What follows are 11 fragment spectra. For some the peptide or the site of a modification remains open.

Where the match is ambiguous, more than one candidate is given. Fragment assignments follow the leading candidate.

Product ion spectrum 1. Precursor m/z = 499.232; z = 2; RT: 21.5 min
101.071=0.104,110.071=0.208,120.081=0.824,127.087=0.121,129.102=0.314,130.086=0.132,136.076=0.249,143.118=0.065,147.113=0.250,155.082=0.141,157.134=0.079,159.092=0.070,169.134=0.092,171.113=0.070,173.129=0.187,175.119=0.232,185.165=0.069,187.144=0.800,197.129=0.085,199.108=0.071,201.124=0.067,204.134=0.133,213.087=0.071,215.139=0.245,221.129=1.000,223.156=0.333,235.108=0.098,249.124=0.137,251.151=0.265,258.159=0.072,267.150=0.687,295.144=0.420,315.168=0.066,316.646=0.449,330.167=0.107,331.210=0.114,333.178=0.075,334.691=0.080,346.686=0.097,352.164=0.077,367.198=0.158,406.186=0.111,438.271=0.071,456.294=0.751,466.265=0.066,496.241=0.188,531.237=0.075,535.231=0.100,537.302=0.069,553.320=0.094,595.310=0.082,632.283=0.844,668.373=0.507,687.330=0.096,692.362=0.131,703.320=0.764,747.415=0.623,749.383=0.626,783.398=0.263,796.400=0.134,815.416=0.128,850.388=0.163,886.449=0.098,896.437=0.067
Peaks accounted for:
F immonium	120.081
y1	175.119
a2	267.150
b2	295.144
y5^2	316.646
y6^2	352.164
y3	406.186
y4	535.231
y5	632.283
y6	703.320
y7	850.388
Top candidate: FFAPEC(+71.04)GR, fair, 75%

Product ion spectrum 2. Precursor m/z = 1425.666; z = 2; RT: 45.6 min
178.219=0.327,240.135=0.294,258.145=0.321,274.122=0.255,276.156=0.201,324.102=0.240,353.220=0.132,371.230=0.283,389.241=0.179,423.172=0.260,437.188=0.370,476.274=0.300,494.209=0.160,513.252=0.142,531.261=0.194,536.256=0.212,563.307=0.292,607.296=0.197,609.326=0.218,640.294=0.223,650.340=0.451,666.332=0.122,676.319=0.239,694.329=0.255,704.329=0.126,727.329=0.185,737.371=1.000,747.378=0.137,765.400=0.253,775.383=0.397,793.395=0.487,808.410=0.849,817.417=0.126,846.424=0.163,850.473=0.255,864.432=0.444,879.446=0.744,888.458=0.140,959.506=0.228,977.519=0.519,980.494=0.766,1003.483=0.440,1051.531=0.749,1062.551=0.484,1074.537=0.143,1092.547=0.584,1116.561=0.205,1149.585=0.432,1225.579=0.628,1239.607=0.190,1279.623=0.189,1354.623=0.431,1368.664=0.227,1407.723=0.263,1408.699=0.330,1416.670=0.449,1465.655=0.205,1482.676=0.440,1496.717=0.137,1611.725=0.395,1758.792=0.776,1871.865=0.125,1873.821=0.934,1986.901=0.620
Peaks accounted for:
b2-H2O	240.135
b2	258.145
int(LC(+57.02))	274.122
y2	276.156
int(C(+57.02)Y)	324.102
b3-H2O	353.220
b3	371.230
y3	389.241
int(C(+57.02)YV)	423.172
int(LC(+57.02)Y)	437.188
y4	476.274
int(C(+57.02)YVA)	494.209
b4-H2O	513.252
b4	531.261
int(LC(+57.02)YV)	536.256
y5	563.307
y6	650.340
a5	666.332
b5-H2O	676.319
b5	694.329
y7	737.371
a6	765.400
b6-H2O	775.383
b6	793.395
y8	808.410
b7-H2O	846.424
b7	864.432
y9	879.446
b8-H2O	959.506
b8	977.519
y10	980.494
y11	1051.531
b9-H2O	1074.537
b9	1092.547
b10	1239.607
b11	1368.664
precursor-H2O^2	1416.670
y15	1611.725
y16	1758.792
y17	1873.821
y18	1986.901
Top candidate: EKLC(+57.02)YVALDFENE(+57.02)MATAASSSSLEK, tentative, 40%; or EKLC(+57.02)YVALDFENEM(+57.02)ATAASSSSLEK, speculative, 30%
The peaks do not settle the modification site.

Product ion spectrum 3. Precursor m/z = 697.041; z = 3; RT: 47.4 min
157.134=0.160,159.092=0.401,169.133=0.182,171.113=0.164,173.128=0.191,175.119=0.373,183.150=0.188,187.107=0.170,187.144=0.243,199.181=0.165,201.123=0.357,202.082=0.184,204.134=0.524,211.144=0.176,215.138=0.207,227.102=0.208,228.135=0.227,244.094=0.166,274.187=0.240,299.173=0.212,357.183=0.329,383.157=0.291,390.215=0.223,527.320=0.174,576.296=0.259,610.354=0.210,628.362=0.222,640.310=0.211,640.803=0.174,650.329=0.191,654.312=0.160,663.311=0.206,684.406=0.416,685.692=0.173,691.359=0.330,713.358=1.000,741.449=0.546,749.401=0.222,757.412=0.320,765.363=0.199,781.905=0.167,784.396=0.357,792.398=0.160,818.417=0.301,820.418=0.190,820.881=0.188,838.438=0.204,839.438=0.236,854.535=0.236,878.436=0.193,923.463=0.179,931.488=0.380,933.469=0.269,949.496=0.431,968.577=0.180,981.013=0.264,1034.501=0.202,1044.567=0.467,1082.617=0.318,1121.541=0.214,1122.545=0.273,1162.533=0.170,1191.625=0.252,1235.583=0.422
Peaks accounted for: none
Top candidate: no confident match

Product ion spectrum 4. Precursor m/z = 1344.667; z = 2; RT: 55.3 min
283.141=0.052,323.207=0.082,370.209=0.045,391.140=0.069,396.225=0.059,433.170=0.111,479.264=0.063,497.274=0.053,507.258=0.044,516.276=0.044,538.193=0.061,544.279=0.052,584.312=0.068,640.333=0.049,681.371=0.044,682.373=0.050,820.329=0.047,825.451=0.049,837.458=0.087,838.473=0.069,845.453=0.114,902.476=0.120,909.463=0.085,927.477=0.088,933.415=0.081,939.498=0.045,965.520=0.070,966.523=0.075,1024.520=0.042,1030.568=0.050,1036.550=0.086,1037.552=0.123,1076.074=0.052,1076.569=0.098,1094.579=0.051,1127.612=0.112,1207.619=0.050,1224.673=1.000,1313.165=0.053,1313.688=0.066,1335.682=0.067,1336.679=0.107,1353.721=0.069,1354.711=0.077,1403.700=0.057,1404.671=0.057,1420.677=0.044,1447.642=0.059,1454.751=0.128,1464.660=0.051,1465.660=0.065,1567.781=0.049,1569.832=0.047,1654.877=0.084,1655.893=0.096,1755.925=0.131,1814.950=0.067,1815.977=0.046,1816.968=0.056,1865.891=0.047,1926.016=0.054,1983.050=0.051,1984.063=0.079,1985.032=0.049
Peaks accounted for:
int(PAGG)	283.141
int(PPK)	323.207
y4-H2O	370.209
int(PAGGL)	396.225
int(PAGGLT)	497.274
b4	538.193
b8	820.329
y9	845.453
y10	902.476
b9	933.415
y11	1030.568
y23^2	1076.074
y23^2 isotope	1076.569
y12	1127.612
y13	1224.673
precursor-H2O^2	1335.682
y14-NH3	1336.679
y14	1353.721
y15	1454.751
b14	1464.660
b14 isotope	1465.660
y17	1654.877
y17 isotope	1655.893
y18	1755.925
y20	1926.016
y21	1983.050
y21 isotope	1984.063
Top candidate: FSC(+57.02)E(+14.02)PAGGLTSLTEPPKGPGFGVQAGL, fair, 70%

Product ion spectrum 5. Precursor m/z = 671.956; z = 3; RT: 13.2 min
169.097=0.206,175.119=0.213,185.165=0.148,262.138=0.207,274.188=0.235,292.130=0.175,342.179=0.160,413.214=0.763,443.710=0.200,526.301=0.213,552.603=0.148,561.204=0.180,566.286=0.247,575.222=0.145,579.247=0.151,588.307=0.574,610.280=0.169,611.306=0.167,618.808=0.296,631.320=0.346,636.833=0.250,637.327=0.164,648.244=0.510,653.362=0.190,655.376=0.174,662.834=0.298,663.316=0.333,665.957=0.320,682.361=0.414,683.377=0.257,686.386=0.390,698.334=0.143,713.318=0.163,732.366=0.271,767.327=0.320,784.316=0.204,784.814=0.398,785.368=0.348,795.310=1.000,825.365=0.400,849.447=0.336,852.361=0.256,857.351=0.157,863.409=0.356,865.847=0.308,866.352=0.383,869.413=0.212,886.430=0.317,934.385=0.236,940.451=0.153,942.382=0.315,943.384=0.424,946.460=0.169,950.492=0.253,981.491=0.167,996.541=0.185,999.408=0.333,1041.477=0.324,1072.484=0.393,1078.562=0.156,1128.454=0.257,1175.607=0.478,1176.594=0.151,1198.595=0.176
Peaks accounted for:
y7^2	443.710
b4	561.204
y10^2	610.280
b5	648.244
precursor-H2O^3	665.957
y5	698.334
b13^2	784.316
y6	785.368
b6	795.310
b14^2	865.847
b14^2 isotope	866.352
y7	886.430
b15^2	934.385
b7	942.382
b8	999.408
y9	1072.484
b9	1128.454
Top candidate: C(+57.02)RD(+14.02)DSFFGETSHNYHK, speculative, 30%; or C(+57.02)RDD(+14.02)SFFGETSHNYHK, speculative, 30%; or C(+57.02)R(+14.02)DDSFFGETSHNYHK, speculative, 25%
The peaks do not settle the modification site.

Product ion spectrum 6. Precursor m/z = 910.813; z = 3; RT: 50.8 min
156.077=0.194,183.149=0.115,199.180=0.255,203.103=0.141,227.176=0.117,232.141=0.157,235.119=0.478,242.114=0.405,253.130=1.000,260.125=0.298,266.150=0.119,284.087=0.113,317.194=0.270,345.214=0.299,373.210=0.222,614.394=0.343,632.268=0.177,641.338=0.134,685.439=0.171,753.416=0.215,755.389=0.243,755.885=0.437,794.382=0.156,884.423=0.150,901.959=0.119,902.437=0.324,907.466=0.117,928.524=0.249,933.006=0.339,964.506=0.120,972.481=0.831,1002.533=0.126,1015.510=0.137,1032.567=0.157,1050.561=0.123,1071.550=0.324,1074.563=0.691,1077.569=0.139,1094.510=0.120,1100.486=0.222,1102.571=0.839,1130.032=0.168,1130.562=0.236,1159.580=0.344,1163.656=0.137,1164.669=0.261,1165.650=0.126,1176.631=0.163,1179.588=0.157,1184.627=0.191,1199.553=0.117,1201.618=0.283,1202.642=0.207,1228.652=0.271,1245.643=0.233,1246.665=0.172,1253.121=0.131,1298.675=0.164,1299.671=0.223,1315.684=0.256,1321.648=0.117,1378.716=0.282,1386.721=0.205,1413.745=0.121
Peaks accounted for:
y3	317.194
int(ASLT)	373.210
b6	614.394
y7	685.439
b18^2	901.959
y9	928.524
y10	1102.571
b13	1245.643
y12	1315.684
y13	1386.721
Top candidate: KLASLTPGFSGADVANVC(+71.04)NEAALIAAR, tentative, 40%

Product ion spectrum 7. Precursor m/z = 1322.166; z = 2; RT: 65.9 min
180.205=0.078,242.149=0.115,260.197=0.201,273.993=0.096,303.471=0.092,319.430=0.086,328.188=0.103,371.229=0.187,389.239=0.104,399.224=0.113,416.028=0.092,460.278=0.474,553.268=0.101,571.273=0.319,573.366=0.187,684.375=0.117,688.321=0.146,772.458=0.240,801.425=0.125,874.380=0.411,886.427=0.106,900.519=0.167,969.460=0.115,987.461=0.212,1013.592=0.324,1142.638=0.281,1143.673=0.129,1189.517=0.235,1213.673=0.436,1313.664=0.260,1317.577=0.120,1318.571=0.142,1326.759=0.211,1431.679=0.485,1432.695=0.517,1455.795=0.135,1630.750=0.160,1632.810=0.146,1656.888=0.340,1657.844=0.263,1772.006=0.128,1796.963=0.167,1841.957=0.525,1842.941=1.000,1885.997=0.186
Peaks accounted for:
int(QI)	242.149
y2	260.197
a3	371.229
y3	389.239
b3	399.224
y4	460.278
b5-H2O	553.268
b5	571.273
y5	573.366
y7	772.458
b8	874.380
y8	900.519
b9-H2O	969.460
b9	987.461
y9	1013.592
y10	1142.638
b11	1189.517
y11	1213.673
precursor-NH3^2	1313.664
b12	1317.577
b12 isotope	1318.571
y12	1326.759
b15	1630.750
y15	1656.888
Top candidate: (+27.99)-KLEGDSTDLSDQIAELQAQIAELK, good, 85%
Mods: formylation on the N-terminus

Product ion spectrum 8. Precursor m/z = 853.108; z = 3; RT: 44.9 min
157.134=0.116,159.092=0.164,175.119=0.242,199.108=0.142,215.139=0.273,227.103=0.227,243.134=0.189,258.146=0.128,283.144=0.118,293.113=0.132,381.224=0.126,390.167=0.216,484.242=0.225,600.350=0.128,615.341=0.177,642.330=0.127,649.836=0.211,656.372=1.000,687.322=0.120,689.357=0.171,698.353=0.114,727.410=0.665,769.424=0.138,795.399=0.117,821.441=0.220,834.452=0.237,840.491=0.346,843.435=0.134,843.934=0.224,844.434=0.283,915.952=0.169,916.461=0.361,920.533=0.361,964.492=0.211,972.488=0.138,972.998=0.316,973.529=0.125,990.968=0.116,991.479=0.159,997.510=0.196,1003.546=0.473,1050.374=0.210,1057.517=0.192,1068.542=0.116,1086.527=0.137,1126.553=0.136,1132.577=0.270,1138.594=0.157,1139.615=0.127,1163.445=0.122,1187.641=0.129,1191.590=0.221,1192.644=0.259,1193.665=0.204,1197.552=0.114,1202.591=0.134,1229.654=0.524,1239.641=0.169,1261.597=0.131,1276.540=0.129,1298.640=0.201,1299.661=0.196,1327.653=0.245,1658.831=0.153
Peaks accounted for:
y1	175.119
a2	215.139
b2	243.134
int(PEY)	390.167
y6	656.372
y7	727.410
y8	840.491
b16^2	915.952
b16^2 isotope	916.461
b18-NH3^2	991.479
y11	1229.654
Top candidate: LENGLIKEP(+15.99)C(+57.02)GTPEYLAPEVVGR, speculative, 35%

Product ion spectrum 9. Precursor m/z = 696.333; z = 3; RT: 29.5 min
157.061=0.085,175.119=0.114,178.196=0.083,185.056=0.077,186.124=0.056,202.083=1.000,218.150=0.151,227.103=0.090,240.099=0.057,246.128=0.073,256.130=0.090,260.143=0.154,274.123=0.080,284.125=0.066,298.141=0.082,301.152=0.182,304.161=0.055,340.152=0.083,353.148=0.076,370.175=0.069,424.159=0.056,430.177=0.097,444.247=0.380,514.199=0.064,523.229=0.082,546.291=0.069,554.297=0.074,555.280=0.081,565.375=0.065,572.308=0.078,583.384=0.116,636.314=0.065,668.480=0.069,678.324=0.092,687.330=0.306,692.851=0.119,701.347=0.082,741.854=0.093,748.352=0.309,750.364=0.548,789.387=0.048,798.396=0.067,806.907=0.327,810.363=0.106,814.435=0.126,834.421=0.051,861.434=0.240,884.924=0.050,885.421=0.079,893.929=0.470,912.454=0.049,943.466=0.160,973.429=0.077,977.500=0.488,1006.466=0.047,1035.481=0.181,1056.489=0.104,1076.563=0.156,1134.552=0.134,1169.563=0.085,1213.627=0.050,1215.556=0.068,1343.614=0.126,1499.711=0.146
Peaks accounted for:
y1	175.119
b2-NH3	185.056
b2	202.083
b3-NH3	284.125
b3	301.152
y2	304.161
y4	546.291
y12-NH3^2	741.854
y12^2	750.364
y14-H2O^2	884.924
y14-NH3^2	885.421
y14^2	893.929
y15^2	943.466
y11	1343.614
y12	1499.711
Top candidate: NSVMRK(+27.99)LYGDADYLEER, tentative, 40%

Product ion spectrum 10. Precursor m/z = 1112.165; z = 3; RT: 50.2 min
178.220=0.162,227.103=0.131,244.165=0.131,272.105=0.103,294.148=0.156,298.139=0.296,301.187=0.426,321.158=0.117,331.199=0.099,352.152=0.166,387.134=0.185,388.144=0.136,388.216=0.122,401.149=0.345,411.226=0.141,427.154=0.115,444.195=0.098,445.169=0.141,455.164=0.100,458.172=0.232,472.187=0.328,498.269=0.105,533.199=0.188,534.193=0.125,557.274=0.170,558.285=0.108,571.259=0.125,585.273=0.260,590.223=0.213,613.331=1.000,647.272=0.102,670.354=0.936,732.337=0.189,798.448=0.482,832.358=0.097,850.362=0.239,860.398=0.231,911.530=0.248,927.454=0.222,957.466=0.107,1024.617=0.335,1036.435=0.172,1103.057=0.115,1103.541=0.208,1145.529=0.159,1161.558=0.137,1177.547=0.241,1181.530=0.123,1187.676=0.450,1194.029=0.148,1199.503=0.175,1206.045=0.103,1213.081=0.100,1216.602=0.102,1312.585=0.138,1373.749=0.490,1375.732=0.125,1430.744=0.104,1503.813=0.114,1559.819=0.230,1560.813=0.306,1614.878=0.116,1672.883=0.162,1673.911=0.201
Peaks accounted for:
b2	272.105
y2	294.148
b3	401.149
b4	472.187
a5	557.274
b5	585.273
b6	732.337
b7	860.398
Top candidate: C(+71.04)PEALFQPC(+57.02)FLGMESC(+57.02)GIHETTFNSIM(+15.99)K, tentative, 40%

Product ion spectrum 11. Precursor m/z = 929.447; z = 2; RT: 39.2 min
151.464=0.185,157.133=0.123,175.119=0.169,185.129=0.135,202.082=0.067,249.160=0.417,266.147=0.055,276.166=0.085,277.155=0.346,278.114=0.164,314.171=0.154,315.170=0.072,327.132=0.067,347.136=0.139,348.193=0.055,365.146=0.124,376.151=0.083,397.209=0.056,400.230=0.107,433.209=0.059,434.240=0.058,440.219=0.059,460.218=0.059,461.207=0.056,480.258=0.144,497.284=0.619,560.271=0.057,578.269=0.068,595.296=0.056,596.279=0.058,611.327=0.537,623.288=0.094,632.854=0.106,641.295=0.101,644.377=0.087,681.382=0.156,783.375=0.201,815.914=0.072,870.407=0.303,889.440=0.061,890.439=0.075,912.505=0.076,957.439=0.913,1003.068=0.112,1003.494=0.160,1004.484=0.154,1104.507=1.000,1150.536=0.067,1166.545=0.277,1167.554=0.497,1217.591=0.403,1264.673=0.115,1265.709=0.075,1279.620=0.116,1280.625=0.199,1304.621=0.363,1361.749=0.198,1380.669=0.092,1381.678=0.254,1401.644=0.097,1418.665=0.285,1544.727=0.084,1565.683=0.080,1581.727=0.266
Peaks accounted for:
a2	157.133
y1	175.119
b2	185.129
y2	276.166
b3	314.171
b5-H2O	560.271
y7	889.440
y8	1004.484
y10	1280.625
y11	1381.678
y12	1544.727
b13-NH3	1565.683
Top candidate: ALEYTIYN(+0.98)QELNETR, speculative, 25%

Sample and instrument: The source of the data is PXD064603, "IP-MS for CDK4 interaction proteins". Species sampled: Homo sapiens. Flag immunoprecipitation-mass spectrometry was used to find proteins that interact with CDK4, seeking deubiquitinases that control CDK4 stability. HEK-293T cells were transfected with Flag-tagged CDK4 or an empty Flag vector and the anti-Flag pull-downs were compared. The sample: strain: HEK-293T; material: cells; genotype: Flag-CDK4 overexpression; treatment: anti-Flag immunoprecipitation; time: 48 h after transfection; extract: Flag M2-agarose pull-down, SDS-PAGE. Digestion was done with trypsin. Fragmentation was carried out by HCD, with Orbitrap Fusion Lumos as the instrument.